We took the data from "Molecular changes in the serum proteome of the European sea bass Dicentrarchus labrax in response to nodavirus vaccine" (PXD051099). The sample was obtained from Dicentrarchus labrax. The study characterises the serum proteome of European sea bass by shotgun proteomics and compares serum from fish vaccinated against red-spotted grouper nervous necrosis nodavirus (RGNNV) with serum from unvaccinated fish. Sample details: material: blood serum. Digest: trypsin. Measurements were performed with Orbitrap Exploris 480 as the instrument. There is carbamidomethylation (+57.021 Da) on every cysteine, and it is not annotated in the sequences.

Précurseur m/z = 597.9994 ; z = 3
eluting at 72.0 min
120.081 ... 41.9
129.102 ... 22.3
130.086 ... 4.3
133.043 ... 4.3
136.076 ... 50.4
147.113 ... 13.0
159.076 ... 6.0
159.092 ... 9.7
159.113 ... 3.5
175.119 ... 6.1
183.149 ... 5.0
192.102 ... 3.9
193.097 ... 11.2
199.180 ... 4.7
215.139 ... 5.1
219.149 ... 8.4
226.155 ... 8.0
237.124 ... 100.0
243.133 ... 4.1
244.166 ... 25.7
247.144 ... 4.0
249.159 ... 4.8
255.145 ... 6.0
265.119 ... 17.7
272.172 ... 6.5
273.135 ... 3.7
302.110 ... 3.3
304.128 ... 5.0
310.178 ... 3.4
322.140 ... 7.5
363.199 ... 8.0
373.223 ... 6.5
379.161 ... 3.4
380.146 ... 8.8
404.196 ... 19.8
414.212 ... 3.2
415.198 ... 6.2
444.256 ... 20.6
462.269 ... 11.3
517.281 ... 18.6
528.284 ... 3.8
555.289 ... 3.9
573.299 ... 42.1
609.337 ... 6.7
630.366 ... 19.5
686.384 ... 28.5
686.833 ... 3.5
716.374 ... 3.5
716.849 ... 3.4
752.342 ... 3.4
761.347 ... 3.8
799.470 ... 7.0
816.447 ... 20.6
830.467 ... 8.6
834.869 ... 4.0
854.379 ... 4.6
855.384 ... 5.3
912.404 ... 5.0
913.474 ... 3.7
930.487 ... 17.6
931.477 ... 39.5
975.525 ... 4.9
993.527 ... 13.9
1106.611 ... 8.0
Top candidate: SKIETITGYLIEATPR 98%
PTMs: none
Explained intensity: 29%
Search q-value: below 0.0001
Protein: Fibronectin (fn1b, A0A8C4NUH6)
Measured neutral mass: 1790.976 Da
Order not shown by the fragments: S1-G8
Fragment ions:
120.081 ... 41.9 "none"
129.102 ... 22.3 "none"
130.086 ... 4.3 "none"
133.043 ... 4.3 "none"
136.076 ... 50.4 "imm Y"
147.113 ... 13.0 "none"
159.076 ... 6.0 "none"
159.092 ... 9.7 "none"
159.113 ... 3.5 "none"
175.119 ... 6.1 "y1"
183.149 ... 5.0 "none"
192.102 ... 3.9 "none"
193.097 ... 11.2 "none"
199.180 ... 4.7 "none"
215.139 ... 5.1 "none"
219.149 ... 8.4 "none"
226.155 ... 8.0 "none"
237.124 ... 100.0 "none"
243.133 ... 4.1 "none"
244.166 ... 25.7 "none"
247.144 ... 4.0 "none"
249.159 ... 4.8 "none"
255.145 ... 6.0 "y2-NH3"
265.119 ... 17.7 "none"
272.172 ... 6.5 "y2"
273.135 ... 3.7 "none"
302.110 ... 3.3 "none"
304.128 ... 5.0 "int. TGY-H2O"
310.178 ... 3.4 "none"
322.140 ... 7.5 "int. TGY"
363.199 ... 8.0 "none"
373.223 ... 6.5 "y3"
379.161 ... 3.4 "none"
380.146 ... 8.8 "none"
404.196 ... 19.8 "none"
414.212 ... 3.2 "none"
415.198 ... 6.2 "none"
444.256 ... 20.6 "y4"
462.269 ... 11.3 "none"
517.281 ... 18.6 "none"
528.284 ... 3.8 "none"
555.289 ... 3.9 "y5-H2O"
573.299 ... 42.1 "y5"
609.337 ... 6.7 "none"
630.366 ... 19.5 "none"
686.384 ... 28.5 "y6"
686.833 ... 3.5 "none"
716.374 ... 3.5 "none"
716.849 ... 3.4 "none"
752.342 ... 3.4 "none"
761.347 ... 3.8 "none"
799.470 ... 7.0 "y7"
816.447 ... 20.6 "none"
830.467 ... 8.6 "b8"
834.869 ... 4.0 "none"
854.379 ... 4.6 "none"
855.384 ... 5.3 "none"
912.404 ... 5.0 "none"
913.474 ... 3.7 "none"
930.487 ... 17.6 "none"
931.477 ... 39.5 "none"
975.525 ... 4.9 "b9-H2O"
993.527 ... 13.9 "b9"
1106.611 ... 8.0 "b10"
Apparently also in the isolation window: TYNWLLCPK (2+), giving y1 147.11, y2 244.17, b2 265.12, b3 379.16, y3 404.20, y4 517.28, y5 630.37, y6 816.45, y7 930.49